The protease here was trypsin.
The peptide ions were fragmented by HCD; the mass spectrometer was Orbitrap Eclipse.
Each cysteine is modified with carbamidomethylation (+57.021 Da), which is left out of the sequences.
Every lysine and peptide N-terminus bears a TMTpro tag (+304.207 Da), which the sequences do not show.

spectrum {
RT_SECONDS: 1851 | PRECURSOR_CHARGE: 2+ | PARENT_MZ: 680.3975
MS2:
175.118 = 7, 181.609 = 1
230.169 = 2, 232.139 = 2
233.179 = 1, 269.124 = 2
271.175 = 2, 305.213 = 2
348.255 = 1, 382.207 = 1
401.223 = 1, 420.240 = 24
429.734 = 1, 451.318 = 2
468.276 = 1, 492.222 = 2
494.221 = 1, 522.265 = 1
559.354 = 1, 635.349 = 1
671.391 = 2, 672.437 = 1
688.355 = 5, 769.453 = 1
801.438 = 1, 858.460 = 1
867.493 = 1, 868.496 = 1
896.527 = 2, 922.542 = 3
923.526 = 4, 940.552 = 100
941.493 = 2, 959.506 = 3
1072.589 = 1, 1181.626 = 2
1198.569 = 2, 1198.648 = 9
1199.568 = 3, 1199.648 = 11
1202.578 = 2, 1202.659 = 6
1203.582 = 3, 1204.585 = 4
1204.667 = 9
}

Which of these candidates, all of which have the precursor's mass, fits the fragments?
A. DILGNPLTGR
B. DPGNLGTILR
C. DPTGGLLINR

Chosen: B (DPGNLGTILR).

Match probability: 0.99
Fragment ions: 175.118 y1 | 269.124 internal PGN | 271.175 y2-NH3 | 305.213 tag ion | 382.207 internal PGNL | 420.240 b1 | 559.354 y5 | 671.391 prec-H2O(2+) | 672.437 y6 | 688.355 b4 | 769.453 y7-NH3 | 801.438 b5 | 858.460 b6 | 922.542 y9-H2O | 923.526 y9-NH3 | 940.552 y9 | 941.493 b7-H2O | 959.506 b7 | 1072.589 b8